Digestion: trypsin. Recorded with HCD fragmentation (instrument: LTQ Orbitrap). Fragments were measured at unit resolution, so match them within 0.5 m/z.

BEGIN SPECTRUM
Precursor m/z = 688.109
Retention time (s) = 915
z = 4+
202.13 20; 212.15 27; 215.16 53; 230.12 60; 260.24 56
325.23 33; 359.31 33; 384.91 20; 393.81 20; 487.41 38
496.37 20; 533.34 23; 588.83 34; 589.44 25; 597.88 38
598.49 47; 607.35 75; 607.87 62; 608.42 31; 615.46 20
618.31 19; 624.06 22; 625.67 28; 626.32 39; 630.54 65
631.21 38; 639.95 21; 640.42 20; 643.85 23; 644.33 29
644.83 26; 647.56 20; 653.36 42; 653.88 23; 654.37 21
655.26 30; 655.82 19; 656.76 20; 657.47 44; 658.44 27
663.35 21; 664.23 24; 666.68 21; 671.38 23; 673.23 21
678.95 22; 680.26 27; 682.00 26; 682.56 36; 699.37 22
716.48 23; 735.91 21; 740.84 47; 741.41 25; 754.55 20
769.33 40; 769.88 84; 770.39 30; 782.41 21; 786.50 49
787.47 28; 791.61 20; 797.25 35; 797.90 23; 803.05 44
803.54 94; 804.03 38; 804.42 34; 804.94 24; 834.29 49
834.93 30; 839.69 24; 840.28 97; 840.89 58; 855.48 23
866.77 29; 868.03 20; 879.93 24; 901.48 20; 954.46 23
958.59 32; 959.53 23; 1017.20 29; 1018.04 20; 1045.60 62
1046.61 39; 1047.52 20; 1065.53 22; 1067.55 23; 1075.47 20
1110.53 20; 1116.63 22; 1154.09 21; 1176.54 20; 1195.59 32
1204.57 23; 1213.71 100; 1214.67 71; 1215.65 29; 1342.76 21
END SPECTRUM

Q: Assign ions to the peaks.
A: y2 260.24; y3 359.31; y4 487.41; y6 657.47; y7 786.50; y7²⁺ 393.81; y8 901.48; y9 958.59; y10 1045.60; y11 1116.63; y12 1213.71; y12²⁺ 607.35; y13 1342.76; y14²⁺ 735.91; b2 215.16; b7 716.48; b21²⁺ 1075.47; b3-H2O 325.23; b7-NH3 699.37; y6-NH3 or b12²⁺ 640.42; b14²⁺ or y22³⁺ 769.33; b8 or y23³⁺ 803.54; y7+i 787.47; y9+i 959.53; y10+i 1046.61; y12+i 1214.67

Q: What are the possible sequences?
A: LTQTSGQSTHTHKEPASGDEGIKVLK
Certainty: confident
Alternatives: none

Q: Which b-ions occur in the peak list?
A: b2, b7 and b21.

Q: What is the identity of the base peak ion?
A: m/z: 1213.71 | Ion: y12 | Description: the last 12 residues (PASGDEGIKVLK), charge 1+